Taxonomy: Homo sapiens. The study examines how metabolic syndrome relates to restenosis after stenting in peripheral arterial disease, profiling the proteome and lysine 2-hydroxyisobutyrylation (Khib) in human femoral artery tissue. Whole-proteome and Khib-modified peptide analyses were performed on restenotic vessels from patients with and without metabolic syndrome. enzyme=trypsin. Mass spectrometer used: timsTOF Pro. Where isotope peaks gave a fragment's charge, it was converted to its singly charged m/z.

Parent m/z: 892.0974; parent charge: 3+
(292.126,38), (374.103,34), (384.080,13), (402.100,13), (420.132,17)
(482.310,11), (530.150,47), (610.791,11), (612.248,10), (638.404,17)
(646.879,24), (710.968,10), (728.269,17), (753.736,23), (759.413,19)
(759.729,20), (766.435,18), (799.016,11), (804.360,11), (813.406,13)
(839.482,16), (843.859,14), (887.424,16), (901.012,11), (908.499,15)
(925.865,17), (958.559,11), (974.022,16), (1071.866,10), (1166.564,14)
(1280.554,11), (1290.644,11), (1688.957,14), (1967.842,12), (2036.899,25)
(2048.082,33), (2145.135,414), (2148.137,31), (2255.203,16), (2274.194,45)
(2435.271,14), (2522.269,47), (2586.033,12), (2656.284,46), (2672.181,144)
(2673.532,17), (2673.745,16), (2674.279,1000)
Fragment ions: 482.310 -> y4, 638.404 -> y6 +GV, 646.879 -> y12^2, 908.499 -> y17^2, 974.022 -> y18^2 +M, 2048.082 -> y19 +T, 2145.135 -> y20 +P, 402.100 -> b3 +C(+47.98)SY, 530.150 -> b4 +Q, 2036.899 -> b18, 839.482 -> y8-NH3, 2255.203 -> y21-H2O, 374.103 -> a3, 2674.279 -> prec
Assignment: C(+47.98)SYQPTMEGVHTVHVTFAGVPIPR (prob. 40%); something else (prob. 60%)